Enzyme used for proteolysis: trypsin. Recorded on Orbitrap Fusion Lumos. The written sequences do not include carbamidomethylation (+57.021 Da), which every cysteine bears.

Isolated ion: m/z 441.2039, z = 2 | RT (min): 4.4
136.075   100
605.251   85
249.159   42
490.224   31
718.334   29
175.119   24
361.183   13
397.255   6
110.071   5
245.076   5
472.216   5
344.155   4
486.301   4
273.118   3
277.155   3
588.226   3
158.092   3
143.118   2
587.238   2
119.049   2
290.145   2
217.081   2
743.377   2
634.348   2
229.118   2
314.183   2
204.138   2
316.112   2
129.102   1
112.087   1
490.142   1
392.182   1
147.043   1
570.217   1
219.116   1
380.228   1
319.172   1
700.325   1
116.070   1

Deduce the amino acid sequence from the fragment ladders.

The precursor has m/z 441.2039 and charge 2+, which gives a neutral mass of 880.393 Da.

The y ladder begins at 19.018 (water plus a proton) and is read from the C-terminus:
y1 175.119: +156.101 = R
y2 290.145: +115.026 = D
y3 361.183: +71.038 = A
y4 490.224: +129.041 = E
y5 605.251: +115.027 = D
y6 718.334: +113.083 = L/I
Intact peptide (MH+) less the final y ion: 163.07 = Y

Take a proton (1.007) as the start and read the b series from the N-terminus:
b2 277.155: +276.148 = possibly L/I + Y
b3 392.182: +115.027 = D

The match is the peptide YLDEADR. Its calculated mass is 880.393 Da. The masses do not tell L from I, so that choice is not read from the ladders.

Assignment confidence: firm, 99%
Fragment annotation: y1 +R at 175.119, y2 +D at 290.145, y3 +A at 361.183, y4 +E at 490.224, y5 +D at 605.251, y6 +L at 718.334, b2 +YL at 277.155, b3 +D at 392.182, y1-NH3 at 158.092, y2-NH3 at 273.118, y3-NH3 at 344.155, y4-H2O at 472.216, y5-H2O at 587.238, y5-NH3 at 588.226, y6-H2O at 700.325, a2 at 249.159, DE-CO internal at 217.081, LD internal at 229.118, DE internal at 245.076, DEA internal at 316.112, immonium R-NH3 at 112.087, immonium Y at 136.075